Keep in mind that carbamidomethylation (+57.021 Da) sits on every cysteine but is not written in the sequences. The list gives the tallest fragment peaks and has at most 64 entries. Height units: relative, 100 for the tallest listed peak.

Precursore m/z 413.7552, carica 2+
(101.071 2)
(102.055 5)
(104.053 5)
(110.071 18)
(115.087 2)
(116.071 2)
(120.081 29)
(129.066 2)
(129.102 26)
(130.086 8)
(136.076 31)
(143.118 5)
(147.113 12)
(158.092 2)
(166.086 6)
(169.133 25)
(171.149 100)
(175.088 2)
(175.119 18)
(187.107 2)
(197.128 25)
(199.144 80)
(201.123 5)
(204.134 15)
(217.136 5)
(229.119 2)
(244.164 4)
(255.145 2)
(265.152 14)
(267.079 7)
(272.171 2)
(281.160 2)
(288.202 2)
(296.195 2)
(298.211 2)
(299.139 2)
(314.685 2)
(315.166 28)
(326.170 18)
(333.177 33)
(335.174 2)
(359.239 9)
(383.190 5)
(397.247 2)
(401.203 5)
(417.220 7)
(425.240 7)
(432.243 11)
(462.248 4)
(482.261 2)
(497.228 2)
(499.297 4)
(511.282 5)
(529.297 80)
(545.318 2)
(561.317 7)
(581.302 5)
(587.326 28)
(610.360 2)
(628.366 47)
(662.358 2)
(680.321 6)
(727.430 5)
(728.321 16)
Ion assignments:
mz,ion
116.07,y1
401.20,y4
529.30,y5
265.15,y5 2+
628.37,y6
314.69,y6 2+
727.43,y7
199.14,b2
298.21,b3
383.19,y4-H2O
511.28,y5-H2O
610.36,y6-H2O
171.15,a2
Match: VVVKAVDP (confidence 0.95)
Chemical formula: C38H67N9O11
Calculated mass: 825.4960 Da
Precursor error: -0.2 ppm
Share of listed intensity explained: 43%
Bonds covered: 5 of 7
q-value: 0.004
Source protein: Nuclear pore membrane glycoprotein 210 (NUP210, Q8TEM1)
Residues: 1255-1262
Neutral mass: 825.496 Da
Specificity: one end was not made by the enzyme

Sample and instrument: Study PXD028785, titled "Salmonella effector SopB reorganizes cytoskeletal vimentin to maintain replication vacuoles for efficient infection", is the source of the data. Taxon: Homo sapiens. Cells lysed in NP40 buffer; anti-vimentin immunoprecipitation on Protein G Dynabeads; eluted in SDT buffer; LC-MS/MS on Q Exactive HF. Sample conditions: material: cell lysate; extract: anti-vimentin immunoprecipitation. Enzyme: trypsin. Tandem mass spectra were obtained on Q Exactive HF by means of HCD fragmentation.